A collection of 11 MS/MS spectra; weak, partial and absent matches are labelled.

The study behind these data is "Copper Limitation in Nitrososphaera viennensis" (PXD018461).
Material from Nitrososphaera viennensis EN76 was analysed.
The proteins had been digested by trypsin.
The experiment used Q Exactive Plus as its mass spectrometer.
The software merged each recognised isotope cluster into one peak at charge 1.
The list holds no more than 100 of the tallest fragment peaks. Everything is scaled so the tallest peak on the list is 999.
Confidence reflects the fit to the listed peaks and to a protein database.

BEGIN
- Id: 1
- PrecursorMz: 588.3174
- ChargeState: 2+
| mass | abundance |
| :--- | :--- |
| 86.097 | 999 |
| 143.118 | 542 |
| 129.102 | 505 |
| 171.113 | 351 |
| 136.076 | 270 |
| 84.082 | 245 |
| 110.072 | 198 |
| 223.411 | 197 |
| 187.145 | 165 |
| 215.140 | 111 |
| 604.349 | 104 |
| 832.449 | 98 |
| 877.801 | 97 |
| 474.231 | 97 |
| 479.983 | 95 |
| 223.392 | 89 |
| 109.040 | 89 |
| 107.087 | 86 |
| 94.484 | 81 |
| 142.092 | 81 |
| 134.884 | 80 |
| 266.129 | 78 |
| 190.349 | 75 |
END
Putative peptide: LTEDITSLQR
Assignment confidence: very likely
Monoisotopic mass: 1174.6194 Da; Bonds covered: 3 of 9; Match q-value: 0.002; Protein match: Glutamyl-tRNA(Gln) amidotransferase subunit E (gatE, A0A060HG15); Position in protein: 519-528; Taxon: Nitrososphaera viennensis; Observed mass: 1174.620 Da
Peaks accounted for:
- 86.097: imm L/I
- 187.145: a2
- 215.140: b2
- 604.349: y5
- 832.449: y7

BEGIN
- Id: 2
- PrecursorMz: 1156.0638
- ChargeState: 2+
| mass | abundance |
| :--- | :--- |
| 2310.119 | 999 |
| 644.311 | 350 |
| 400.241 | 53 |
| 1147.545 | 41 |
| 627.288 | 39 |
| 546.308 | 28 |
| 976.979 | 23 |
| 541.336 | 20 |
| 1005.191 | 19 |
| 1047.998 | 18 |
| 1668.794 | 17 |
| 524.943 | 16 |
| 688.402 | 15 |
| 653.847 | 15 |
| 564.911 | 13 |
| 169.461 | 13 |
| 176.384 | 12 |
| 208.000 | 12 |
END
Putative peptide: SRREDPELMYMSQFPLLAQ
Assignment confidence: toss-up
Observed mass: 2310.113 Da
Peaks accounted for:
- 400.241: b3
- 541.336: y5
- 627.288: b5-NH3
- 644.311: b5
- 688.402: y6
- 1147.545: precursor-NH3 2+

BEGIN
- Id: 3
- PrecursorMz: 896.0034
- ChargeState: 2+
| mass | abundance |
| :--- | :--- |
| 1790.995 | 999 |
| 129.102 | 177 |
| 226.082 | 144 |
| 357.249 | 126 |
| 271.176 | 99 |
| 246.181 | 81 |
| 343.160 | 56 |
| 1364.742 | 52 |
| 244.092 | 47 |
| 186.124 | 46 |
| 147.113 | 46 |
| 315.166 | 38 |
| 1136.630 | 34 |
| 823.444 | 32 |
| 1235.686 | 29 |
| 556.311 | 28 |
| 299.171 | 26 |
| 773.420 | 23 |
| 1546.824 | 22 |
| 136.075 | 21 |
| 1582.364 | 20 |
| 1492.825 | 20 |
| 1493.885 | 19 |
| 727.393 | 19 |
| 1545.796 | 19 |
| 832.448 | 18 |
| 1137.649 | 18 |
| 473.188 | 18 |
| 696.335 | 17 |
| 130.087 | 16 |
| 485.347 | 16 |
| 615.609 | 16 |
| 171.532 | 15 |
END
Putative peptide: AGGIKEVETYRDLIVK
Assignment confidence: very likely
Monoisotopic mass: 1789.9938 Da; Bonds covered: 6 of 15; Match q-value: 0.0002; Protein match: Uncharacterized protein (NVIE_003980, A0A060HLY3); Position in protein: 88-103; Taxon: Nitrososphaera viennensis; Observed mass: 1789.992 Da
Peaks accounted for:
- 129.102: y1-H2O
- 130.087: y1-NH3
- 136.075: imm Y
- 147.113: y1
- 246.181: y2
- 271.176: a4
- 299.171: b4
- 556.311: b6
- 773.420: b14 2+
- 1136.630: y9
- 1364.742: y11
- 1492.825: y12
- 1790.995: precursor

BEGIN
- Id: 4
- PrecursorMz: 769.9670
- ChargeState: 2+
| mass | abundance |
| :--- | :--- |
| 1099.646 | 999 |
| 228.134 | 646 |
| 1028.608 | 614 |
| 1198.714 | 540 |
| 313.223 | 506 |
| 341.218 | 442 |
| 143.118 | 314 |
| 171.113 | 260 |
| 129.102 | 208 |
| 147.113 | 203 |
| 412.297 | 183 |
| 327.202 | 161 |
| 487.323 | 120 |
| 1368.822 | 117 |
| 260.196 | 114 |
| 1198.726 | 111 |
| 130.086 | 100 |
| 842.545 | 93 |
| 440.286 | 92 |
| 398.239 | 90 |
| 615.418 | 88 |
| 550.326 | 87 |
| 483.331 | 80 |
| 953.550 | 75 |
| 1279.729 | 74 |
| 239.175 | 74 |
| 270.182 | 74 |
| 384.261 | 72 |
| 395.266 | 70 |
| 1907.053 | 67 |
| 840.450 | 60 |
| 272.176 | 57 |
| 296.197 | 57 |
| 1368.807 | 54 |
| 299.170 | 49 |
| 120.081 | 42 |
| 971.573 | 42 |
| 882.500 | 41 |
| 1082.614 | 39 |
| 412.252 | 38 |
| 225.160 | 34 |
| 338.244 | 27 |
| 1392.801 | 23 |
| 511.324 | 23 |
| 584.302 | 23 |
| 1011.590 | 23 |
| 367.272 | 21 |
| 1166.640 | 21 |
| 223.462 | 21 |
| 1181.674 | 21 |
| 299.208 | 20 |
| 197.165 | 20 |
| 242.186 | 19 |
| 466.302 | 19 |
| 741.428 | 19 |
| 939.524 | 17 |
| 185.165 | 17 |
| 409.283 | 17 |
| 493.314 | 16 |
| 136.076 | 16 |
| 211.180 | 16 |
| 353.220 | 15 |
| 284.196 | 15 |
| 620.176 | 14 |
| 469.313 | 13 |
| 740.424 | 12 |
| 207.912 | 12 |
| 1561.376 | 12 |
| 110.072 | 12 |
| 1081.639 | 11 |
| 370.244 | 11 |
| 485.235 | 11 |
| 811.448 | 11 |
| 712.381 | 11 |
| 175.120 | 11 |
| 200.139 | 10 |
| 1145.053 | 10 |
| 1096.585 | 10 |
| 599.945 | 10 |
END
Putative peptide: GLGLVAGENIKNLLK
Assignment confidence: near certain
Monoisotopic mass: 1537.9192 Da; Bonds covered: 10 of 14; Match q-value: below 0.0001; Protein match: Small ribosomal subunit protein uS5 (rps5p, A0A060HQ02); Position in protein: 156-170; Taxon: Nitrososphaera viennensis; Observed mass: 1537.919 Da
Peaks accounted for:
- 129.102: y1-H2O
- 130.086: y1-NH3
- 143.118: a2
- 147.113: y1
- 171.113: b2
- 200.139: a3
- 228.134: b3
- 242.186: y2-H2O
- 260.196: y2
- 270.182: int GLV
- 284.196: int LGL
- 313.223: a4
- 341.218: b4
- 440.286: b5
- 469.313: y4-H2O
- 483.331: a6
- 487.323: y4
- 493.314: b6-H2O
- 511.324: b6
- 550.326: y10 2+
- 615.418: y5
- 842.545: y7
- 1011.590: y9-NH3
- 1028.608: y9
- 1081.639: y10-H2O
- 1082.614: y10-NH3
- 1099.646: y10
- 1198.714: y11
- 1279.729: b13
- 1368.822: y13

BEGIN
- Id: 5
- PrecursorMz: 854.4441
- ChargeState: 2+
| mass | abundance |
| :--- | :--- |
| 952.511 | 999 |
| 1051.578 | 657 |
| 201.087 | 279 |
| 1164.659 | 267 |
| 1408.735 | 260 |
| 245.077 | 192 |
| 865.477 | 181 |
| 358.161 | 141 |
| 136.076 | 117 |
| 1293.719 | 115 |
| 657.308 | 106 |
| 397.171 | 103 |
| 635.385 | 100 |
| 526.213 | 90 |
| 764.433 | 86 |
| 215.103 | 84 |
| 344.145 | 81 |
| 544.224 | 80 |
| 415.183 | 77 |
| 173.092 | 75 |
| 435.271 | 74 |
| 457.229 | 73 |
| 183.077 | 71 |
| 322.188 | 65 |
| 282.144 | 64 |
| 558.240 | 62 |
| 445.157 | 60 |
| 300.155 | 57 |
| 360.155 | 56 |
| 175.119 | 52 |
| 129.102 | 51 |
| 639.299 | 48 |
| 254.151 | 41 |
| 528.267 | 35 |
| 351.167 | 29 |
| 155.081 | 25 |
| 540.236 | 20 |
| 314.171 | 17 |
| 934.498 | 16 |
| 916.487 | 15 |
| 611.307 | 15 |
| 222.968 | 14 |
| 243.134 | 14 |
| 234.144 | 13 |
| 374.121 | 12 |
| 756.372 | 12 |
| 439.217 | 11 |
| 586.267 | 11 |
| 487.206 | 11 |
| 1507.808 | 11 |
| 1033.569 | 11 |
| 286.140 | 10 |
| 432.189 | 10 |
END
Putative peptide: EAVDELVSTESLIFR
Assignment confidence: near certain
Monoisotopic mass: 1706.8727 Da; Bonds covered: 12 of 14; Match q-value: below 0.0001; Protein match: CCA-adding enzyme (cca, A0A060HNR9); Position in protein: 435-449; Taxon: Nitrososphaera viennensis; Observed mass: 1706.874 Da
Peaks accounted for:
- 173.092: a2
- 175.119: y1
- 183.077: b2-H2O
- 201.087: b2
- 215.103: int VD
- 243.134: int EL
- 245.077: int DE
- 282.144: b3-H2O
- 286.140: int AVD
- 300.155: b3
- 322.188: y2
- 344.145: int VDE
- 358.161: int DEL
- 397.171: b4-H2O
- 415.183: b4
- 435.271: y3
- 457.229: int VDEL
- 526.213: b5-H2O
- 544.224: b5
- 635.385: y5
- 639.299: b6-H2O
- 657.308: b6
- 756.372: b7
- 764.433: y6
- 865.477: y7
- 934.498: y8-H2O
- 952.511: y8
- 1033.569: y9-H2O
- 1051.578: y9
- 1164.659: y10
- 1293.719: y11
- 1408.735: y12
- 1507.808: y13

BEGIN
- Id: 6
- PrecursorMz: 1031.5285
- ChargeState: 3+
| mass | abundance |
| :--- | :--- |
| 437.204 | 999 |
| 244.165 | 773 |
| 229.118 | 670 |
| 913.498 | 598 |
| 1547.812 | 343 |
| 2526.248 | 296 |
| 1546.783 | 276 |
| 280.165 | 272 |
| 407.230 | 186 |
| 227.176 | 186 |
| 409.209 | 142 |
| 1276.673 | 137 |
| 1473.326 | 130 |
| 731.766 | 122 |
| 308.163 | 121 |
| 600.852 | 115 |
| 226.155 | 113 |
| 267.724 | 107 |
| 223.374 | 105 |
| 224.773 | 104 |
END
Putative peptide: QPVELPDGSQANVKDFPVNHSEAIIYPK
Assignment confidence: toss-up
Observed mass: 3091.564 Da
Peaks accounted for:
- 226.155: y2-H2O
- 227.176: int II
- 229.118: int VE
- 244.165: y2
- 308.163: b3-NH3
- 407.230: y3
- 437.204: b4-NH3
- 1546.783: precursor 2+
- 2526.248: y23

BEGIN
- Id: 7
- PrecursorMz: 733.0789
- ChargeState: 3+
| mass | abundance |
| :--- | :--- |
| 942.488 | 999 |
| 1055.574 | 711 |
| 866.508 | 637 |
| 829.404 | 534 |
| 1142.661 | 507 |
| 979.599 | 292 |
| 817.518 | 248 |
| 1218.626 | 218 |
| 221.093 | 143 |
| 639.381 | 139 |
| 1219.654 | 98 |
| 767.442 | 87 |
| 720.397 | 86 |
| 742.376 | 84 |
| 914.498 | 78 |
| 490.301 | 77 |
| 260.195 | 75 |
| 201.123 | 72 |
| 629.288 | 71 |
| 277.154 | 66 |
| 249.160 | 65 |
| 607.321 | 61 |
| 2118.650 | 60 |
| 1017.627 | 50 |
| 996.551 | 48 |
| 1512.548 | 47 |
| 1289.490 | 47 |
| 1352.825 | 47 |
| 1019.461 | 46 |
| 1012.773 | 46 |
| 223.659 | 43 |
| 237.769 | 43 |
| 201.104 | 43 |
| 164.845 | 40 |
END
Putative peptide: VREEDISILYIVQHELLK
Assignment confidence: near certain
Monoisotopic mass: 2196.2154 Da; Bonds covered: 10 of 17; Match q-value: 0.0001; Protein match: DNA-directed RNA polymerase subunit Rpo11 (rpoL, A0A060HNF8); Position in protein: 23-40; Taxon: Nitrososphaera viennensis; Observed mass: 2196.215 Da
Peaks accounted for:
- 201.123: int IS
- 249.160: int LY-CO
- 260.195: y2
- 277.154: int LY
- 490.301: y8 2+
- 629.288: b5
- 639.381: y5
- 742.376: b6
- 767.442: y6
- 829.404: b7
- 866.508: y7
- 914.498: a8
- 942.488: b8
- 979.599: y8
- 1055.574: b9
- 1142.661: y9
- 1218.626: b10

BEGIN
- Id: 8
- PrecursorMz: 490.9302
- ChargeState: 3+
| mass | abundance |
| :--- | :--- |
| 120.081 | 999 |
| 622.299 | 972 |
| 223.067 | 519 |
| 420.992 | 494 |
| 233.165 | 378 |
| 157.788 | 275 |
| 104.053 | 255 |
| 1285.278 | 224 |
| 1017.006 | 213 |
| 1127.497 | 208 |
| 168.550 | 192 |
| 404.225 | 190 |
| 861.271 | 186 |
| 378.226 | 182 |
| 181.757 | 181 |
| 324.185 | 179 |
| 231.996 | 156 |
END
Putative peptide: FLSFVAALMSTGAR
Assignment confidence: toss-up
Observed mass: 1469.769 Da
Peaks accounted for:
- 104.053: imm M
- 120.081: imm F
- 233.165: a2
- 404.225: y4
- 622.299: y6

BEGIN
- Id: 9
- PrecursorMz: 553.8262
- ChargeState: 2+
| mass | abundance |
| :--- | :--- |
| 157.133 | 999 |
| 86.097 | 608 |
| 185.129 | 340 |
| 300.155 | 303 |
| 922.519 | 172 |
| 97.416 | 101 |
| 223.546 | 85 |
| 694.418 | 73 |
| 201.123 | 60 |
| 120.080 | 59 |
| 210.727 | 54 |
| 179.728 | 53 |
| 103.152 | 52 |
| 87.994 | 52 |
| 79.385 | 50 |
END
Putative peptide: ALDLFSLSLK
Assignment confidence: very likely
Monoisotopic mass: 1105.6383 Da; Bonds covered: 3 of 9; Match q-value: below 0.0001; Protein match: Uncharacterized protein (NVIE_007020, A0A060HI14); Position in protein: 145-154; Taxon: Nitrososphaera viennensis; Observed mass: 1105.638 Da
Peaks accounted for:
- 86.097: imm L/I
- 120.080: imm F
- 157.133: a2
- 185.129: b2
- 201.123: int SL
- 300.155: b3
- 694.418: y6
- 922.519: y8

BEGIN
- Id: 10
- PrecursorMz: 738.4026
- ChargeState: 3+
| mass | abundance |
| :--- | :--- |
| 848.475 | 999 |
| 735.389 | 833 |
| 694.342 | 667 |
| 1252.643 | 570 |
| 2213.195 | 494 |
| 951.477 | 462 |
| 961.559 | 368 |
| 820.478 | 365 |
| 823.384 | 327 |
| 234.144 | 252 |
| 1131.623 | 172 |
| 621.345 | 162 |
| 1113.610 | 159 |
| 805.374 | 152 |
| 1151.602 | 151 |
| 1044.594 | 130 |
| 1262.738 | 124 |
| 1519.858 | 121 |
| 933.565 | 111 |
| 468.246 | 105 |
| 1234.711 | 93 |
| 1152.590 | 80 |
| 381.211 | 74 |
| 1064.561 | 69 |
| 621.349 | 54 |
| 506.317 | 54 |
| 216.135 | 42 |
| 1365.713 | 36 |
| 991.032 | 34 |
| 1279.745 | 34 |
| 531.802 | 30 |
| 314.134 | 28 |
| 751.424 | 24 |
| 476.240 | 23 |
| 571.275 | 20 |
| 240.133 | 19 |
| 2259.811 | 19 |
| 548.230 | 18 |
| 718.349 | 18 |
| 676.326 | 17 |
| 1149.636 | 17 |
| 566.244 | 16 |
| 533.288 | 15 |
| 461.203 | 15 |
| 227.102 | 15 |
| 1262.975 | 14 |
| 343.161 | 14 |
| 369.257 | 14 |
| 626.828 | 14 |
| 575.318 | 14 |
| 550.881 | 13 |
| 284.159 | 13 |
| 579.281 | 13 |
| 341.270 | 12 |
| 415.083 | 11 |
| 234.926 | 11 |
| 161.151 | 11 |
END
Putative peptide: RVLHDNLITSIKEPESFSK
Assignment confidence: near certain
Monoisotopic mass: 2212.1852 Da; Bonds covered: 14 of 18; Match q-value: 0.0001; Protein match: AAA family ATPase, CDC48 subfamily (cdc48-1, A0A060HGR4); Position in protein: 470-488; Taxon: Nitrososphaera viennensis; Observed mass: 2212.186 Da
Peaks accounted for:
- 216.135: y2-H2O
- 227.102: int EP
- 234.144: y2
- 314.134: int PES
- 341.270: a3
- 343.161: int DNL
- 369.257: b3
- 381.211: y3
- 461.203: int PESF
- 468.246: y4
- 476.240: y8 2+
- 506.317: b4
- 531.802: b9 2+
- 575.318: b10 2+
- 579.281: y5-H2O
- 621.345: b5
- 626.828: y11 2+
- 676.326: y6-H2O
- 694.342: y6
- 718.349: b6-NH3
- 735.389: b6
- 751.424: b13-H2O 2+
- 805.374: y7-H2O
- 820.478: a7
- 823.384: y7
- 848.475: b7
- 933.565: a8
- 951.477: y8
- 961.559: b8
- 1044.594: b9-H2O
- 1064.561: y9
- 1131.623: b10-H2O
- 1149.636: b10
- 1151.602: y10
- 1252.643: y11
- 1262.738: b11
- 1365.713: y12
- 1519.858: b13
- 2213.195: precursor

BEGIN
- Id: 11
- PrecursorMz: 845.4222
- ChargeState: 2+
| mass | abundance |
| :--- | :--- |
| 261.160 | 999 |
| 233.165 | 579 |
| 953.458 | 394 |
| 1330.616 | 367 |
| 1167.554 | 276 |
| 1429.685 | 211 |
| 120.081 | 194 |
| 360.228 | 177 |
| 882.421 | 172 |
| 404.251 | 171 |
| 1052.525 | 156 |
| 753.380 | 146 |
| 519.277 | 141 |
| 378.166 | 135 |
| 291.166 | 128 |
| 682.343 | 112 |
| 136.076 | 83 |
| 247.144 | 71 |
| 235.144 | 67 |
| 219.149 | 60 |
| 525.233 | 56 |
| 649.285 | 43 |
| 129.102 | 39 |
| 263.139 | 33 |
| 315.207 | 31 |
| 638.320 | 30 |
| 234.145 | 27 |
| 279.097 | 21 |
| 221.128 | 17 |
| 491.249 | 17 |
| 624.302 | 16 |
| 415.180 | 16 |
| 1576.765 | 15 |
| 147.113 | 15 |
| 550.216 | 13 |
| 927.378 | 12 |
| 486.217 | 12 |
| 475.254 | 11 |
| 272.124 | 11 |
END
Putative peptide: IFVYDVAEAYDIGSK
Assignment confidence: near certain
Monoisotopic mass: 1688.8298 Da; Bonds covered: 14 of 14; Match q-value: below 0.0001; Protein match: Nitrogen regulatory protein P-II (NVIE_014570, A0A060HJJ5); Position in protein: 93-107; Taxon: Nitrososphaera viennensis; Observed mass: 1688.830 Da
Peaks accounted for:
- 120.081: imm F
- 129.102: y1-H2O
- 136.076: imm Y
- 147.113: y1
- 219.149: int FV-CO
- 233.165: a2
- 234.145: y2
- 235.144: int VY-CO
- 247.144: int FV
- 261.160: b2
- 263.139: int VY
- 272.124: int AEA
- 279.097: int YD
- 291.166: y3
- 360.228: b3
- 378.166: int VYD
- 404.251: y4
- 415.180: int DVAE
- 519.277: y5
- 525.233: int FVYD
- 638.320: b5
- 682.343: y6
- 753.380: y7
- 882.421: y8
- 953.458: y9
- 1052.525: y10
- 1167.554: y11
- 1330.616: y12
- 1429.685: y13
- 1576.765: y14